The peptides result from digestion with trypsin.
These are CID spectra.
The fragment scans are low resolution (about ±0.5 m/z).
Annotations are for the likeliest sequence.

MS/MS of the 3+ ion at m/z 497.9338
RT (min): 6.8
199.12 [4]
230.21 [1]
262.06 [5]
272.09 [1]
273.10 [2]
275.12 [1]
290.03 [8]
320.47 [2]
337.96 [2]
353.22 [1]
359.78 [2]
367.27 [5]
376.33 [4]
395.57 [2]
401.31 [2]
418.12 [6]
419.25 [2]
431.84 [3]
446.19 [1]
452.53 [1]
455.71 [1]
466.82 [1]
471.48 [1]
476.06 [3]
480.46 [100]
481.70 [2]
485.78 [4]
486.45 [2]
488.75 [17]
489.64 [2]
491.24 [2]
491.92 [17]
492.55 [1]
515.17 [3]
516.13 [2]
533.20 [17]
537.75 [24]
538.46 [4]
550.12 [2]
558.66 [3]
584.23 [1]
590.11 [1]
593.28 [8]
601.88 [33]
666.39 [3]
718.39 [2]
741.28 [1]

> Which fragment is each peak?
262.06 = a2, 290.03 = b2, 367.27 = y2^2, 376.33 = y1, 418.12 = b3, 419.25 = b3 iso1, 431.84 = y3^2, 480.46 = y4^2, 491.92 = p-H2O^3, 515.17 = b4-H2O, 533.20 = b4, 537.75 = y5^2, 601.88 = y6^2, 666.39 = y7^2

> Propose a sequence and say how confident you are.
  C(cam)EQDPEK(tmt)K(tmt): 0.99

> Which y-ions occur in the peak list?
y1, y2, y3, y4, y5, y6 and y7.

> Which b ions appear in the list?
b2, b3 and b4.